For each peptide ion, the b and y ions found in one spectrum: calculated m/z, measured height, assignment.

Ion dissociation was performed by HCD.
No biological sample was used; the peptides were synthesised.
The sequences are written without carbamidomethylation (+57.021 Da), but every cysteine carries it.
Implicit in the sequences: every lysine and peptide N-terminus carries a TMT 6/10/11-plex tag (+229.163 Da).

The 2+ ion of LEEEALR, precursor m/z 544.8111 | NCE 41
• 175.1190;100% <y1>
• 730.3821;84% <b4>
• 801.4192;46% <b5>
• 601.3395;41% <b3>
• 359.2401;26% <y3>
• 472.2969;26% <b2>
• 343.2543;19% <b1>
• 488.2827;17% <y4>
• 617.3253;16% <y5>
• 746.3679;15% <y6>
• 288.2030;7% <y2>

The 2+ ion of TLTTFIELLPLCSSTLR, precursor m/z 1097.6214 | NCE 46
• 331.2179;100% <b1>
• 444.3019;48% <b2>
• 646.3973;47% <b4>
• 175.1190;44% <y1>
• 545.3496;42% <b3>
• 793.4657;39% <b5>
• 1035.5924;25% <b7>
• 906.5498;15% <b6>
• 933.4822;13% <y8>
• 288.2030;12% <y2>
• 563.3148;7% <y5>
• 476.2827;6% <y4>
• 723.3454;5% <y6>
• 389.2507;3% <y3>
• 1046.5663;3% <y9>
• 1148.6764;3% <b8>
• 1159.6504;3% <y10>
• 836.4294;2% <y7>
• 1288.6930;2% <y11>

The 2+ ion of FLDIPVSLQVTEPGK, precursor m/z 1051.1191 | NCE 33
• 605.3496;100% <b3>
• 530.3500;85% <y3>
• 718.4337;56% <b4>
• 1383.8044;23% <y11>
• 760.4402;18% <y5>
• 377.2386;13% <b1>
• 659.3926;11% <y4>
• 490.3227;10% <b2>
• 914.5549;9% <b6>
• 859.5087;8% <y6>
• 376.2757;7% <y1>
• 987.5672;7% <y7>
• 1001.5869;5% <b7>
• 1114.6710;5% <b8>
• 1187.6833;5% <y9>
• 1496.8885;5% <y12>
• 1242.7295;4% <b9>
• 1341.7980;4% <b10>
• 1571.8882;4% <b12>
• 815.4865;3% <b5>
• 1100.6512;3% <y8>
• 692.4059;2% <y11(2+)>
• 1442.8456;2% <b11>
• 433.2972;1% <y2>
• 1286.7517;1% <y10>
• 1611.9155;1% <y13>

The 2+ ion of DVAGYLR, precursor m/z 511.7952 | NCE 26
• 735.3875;100% <b5>
• 175.1190;88% <y1>
• 848.4716;72% <b6>
• 678.3933;40% <y6>
• 345.1971;37% <b1>
• 572.3242;30% <b4>
• 579.3250;17% <y5>
• 444.2656;14% <b2>
• 515.3027;13% <b3>
• 508.2878;7% <y4>
• 288.2030;4% <y2>

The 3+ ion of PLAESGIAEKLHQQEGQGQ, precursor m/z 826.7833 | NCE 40
• 727.9346;100% <b10(2+)>
• 853.0061;38% <b12(2+)>
• 640.3867;37% <b4>
• 440.3070;35% <b2>
• 511.3441;31% <b3>
• 1097.6040;29% <b9>
• 897.5243;26% <b7>
• 204.0979;24% <y2>
• 147.0764;22% <y1>
• 727.4188;19% <b5>
• 968.5614;19% <b8>
• 917.0353;7% <b13(2+)>
• 1045.5859;6% <b15(2+)>
• 327.2230;3% <b1>

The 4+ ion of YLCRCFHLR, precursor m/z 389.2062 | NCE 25
• 288.2030;100% <y2>
• 393.2336;67% <b1>
• 425.2619;51% <y3>
• 506.3176;48% <b2>
• 565.2778;47% <b6(2+)>
• 491.7437;45% <b5(2+)>
• 524.7500;39% <y7(2+)>
• 175.1190;30% <y1>
• 581.2921;29% <y8(2+)>
• 411.7283;22% <b4(2+)>
• 213.1346;19% <y3(2+)>
• 633.8073;13% <b7(2+)>
• 422.8740;11% <b7(3+)>
• 444.7347;9% <y6(2+)>
• 572.3303;7% <y4>
• 732.3610;6% <y5>
• 387.8638;4% <y8(3+)>
• 286.6688;3% <y4(2+)>
• 296.8256;3% <y6(3+)>
• 350.1691;3% <y7(3+)>
• 666.3483;2% <b3>

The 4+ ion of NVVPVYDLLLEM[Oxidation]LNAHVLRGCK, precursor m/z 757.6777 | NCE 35
• 542.3500;100% <b3>
• 1016.5614;82% <b7>
• 738.4711;40% <b5>
• 893.4869;38% <y13(2+)>
• 836.9449;31% <y12(2+)>
• 642.3638;24% <y9(2+)>
• 1129.6455;24% <b8>
• 698.9059;22% <y10(2+)>
• 862.4764;22% <y20(3+)>
• 443.2816;18% <b2>
• 376.2757;16% <y1>
• 772.4236;16% <y11(2+)>
• 950.0289;15% <y14(2+)>
• 549.8238;11% <y7(2+)>
• 585.3423;11% <y8(2+)>
• 593.3278;7% <y3>
• 1243.6766;5% <y19(2+)>
• 481.2943;4% <y6(2+)>
• 1064.0845;4% <y16(2+)>
• 375.2181;2% <y4(2+)>

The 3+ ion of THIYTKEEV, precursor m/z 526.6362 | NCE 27
• 468.2768;100% <b2>
• 834.4770;61% <y5>
• 291.1841;43% <b3(2+)>
• 372.7157;43% <b4(2+)>
• 581.3608;37% <b3>
• 601.8685;37% <b6(2+)>
• 997.5403;35% <y6>
• 733.4293;22% <y4>
• 666.3898;20% <b7(2+)>
• 499.2738;19% <y6(2+)>
• 234.6420;11% <b2(2+)>
• 423.2396;11% <b5(2+)>
• 555.8159;9% <y7(2+)>
• 730.9111;7% <b8(2+)>
• 744.4242;6% <b4>
• 118.0863;4% <y1>
• 247.1288;4% <y2>

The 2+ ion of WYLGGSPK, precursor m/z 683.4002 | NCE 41
• 473.3285;100% <y2>
• 416.2495;81% <b1>
• 376.2757;70% <y1>
• 579.3129;54% <b2>
• 787.4875;18% <y6>
• 950.5508;18% <y7>
• 806.4398;17% <b5>
• 749.4184;16% <b4>
• 893.4719;16% <b6>
• 692.3969;14% <b3>